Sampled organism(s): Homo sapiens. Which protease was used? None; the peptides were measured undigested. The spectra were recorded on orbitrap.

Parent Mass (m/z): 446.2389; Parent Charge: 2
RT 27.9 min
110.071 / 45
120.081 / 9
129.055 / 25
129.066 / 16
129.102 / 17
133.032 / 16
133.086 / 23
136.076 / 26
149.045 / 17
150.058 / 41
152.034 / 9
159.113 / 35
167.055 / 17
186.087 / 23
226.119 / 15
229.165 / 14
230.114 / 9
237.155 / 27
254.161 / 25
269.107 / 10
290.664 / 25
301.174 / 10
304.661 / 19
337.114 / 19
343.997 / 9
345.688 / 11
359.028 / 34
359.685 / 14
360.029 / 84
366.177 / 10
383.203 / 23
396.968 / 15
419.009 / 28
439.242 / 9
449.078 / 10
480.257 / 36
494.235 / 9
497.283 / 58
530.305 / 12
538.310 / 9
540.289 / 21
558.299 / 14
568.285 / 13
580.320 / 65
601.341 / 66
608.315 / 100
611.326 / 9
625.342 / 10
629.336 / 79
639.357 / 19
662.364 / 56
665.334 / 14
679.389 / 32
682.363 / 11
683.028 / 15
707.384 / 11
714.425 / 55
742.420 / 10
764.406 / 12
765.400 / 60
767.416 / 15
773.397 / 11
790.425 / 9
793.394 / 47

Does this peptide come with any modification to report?
No modifications to list.

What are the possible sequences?
1. TQTRAAIM (99%)

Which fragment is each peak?
y1 (150.058), b2 (230.114), a5 (530.305), b5-H2O (540.289), b5 (558.299), a6 (601.341), b6-H2O (611.326), b6 (629.336), y6 (662.364), a7 (714.425), b7 (742.420), y7-NH3 (773.397), y7 (790.425)

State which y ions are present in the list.
y1, y6 and y7.

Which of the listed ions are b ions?
b2, b5, b6 and b7.

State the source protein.
SWI/SNF-related matrix-associated actin-dependent regulator of chromatin subfamily D member 2 (SMARCD2, Q92925), residues 325 to 332.